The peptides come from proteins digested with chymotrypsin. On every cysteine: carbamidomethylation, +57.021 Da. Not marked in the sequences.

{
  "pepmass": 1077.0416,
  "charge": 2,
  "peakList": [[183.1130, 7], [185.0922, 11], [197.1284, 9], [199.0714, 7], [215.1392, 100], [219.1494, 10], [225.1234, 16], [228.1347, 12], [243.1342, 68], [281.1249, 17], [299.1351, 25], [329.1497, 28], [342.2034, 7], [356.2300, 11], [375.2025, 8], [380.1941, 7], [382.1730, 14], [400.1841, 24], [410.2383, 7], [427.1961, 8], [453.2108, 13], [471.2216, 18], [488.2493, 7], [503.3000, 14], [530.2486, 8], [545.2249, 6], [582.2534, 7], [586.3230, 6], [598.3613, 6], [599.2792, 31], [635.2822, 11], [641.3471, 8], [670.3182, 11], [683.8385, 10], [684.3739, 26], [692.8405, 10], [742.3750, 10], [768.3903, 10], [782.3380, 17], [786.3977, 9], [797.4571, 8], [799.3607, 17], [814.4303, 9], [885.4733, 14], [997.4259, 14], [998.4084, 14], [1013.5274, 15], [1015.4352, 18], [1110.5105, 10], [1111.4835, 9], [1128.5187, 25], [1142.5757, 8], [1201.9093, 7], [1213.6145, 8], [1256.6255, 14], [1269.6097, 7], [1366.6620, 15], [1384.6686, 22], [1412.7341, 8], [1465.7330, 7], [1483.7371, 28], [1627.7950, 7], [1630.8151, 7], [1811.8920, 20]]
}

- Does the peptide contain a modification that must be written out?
  No reportable modification.

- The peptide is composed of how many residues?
  Its length is 19 residues.

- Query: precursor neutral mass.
  That works out to 2152.069 Da: (m/z − 1.00728) × 2.

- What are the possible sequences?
  EIVPSNTAQAESEIKQVFY
Est. probability: 0.99

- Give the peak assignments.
  y2 (329.1497); y5 (684.3739); y6 (797.4571); y8 (1013.5274); y9 (1142.5757); y10 (1213.6145); y14 (1627.7950); y16 (1811.8920); b2 (243.1342); b3 (342.2034); b2-H2O (225.1234); a2 (215.1392); internal PSN-H2O (281.1249); internal PSN (299.1351); internal KQV (356.2300); internal QVF (375.2025); internal PSNT (400.1841); internal PSNTA (471.2216); internal KQVF (503.3000); internal PSNTAQ (599.2792)

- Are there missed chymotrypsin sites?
  The number of missed sites is 1: after F18.